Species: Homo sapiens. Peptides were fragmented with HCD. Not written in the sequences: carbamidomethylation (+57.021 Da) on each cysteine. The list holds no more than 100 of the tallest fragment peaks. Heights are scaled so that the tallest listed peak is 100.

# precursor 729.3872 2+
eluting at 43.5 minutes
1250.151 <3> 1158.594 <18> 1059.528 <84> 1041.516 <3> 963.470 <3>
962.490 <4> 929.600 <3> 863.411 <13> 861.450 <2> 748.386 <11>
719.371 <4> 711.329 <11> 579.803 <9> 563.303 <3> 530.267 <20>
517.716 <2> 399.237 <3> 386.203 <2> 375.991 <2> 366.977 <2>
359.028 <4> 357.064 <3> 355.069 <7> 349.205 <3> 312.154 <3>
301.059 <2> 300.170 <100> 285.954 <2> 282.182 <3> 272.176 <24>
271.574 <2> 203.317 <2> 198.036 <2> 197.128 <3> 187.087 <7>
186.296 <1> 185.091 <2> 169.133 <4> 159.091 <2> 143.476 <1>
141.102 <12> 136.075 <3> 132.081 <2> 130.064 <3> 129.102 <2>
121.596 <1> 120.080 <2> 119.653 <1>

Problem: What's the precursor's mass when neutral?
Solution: Neutral mass = 2 × (m/z − 1.00728) = 1456.760 Da.

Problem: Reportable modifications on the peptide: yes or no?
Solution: None to report.

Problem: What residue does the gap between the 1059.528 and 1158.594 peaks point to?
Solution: The spacing comes out at 99.066. That corresponds to valine (V), residue mass 99.068.

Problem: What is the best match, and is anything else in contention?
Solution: LWVPVDGQVDTTK
Estimated confidence: high

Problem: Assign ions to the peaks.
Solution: 349.21 [y_3], 563.30 [y_5], 748.39 [y_7], 863.41 [y_8], 1059.53 [y_10], 530.27 [y_10^2], 1158.59 [y_11], 579.80 [y_11^2], 300.17 [b_2], 399.24 [b_3], 129.10 [y_1-H2O], 1041.52 [y_10-H2O], 272.18 [a_2], 169.13 [internal-VP-CO], 197.13 [internal-VP], 312.15 [internal-PVD], 159.09 [Imm-W]

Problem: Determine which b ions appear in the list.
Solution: b2 and b3.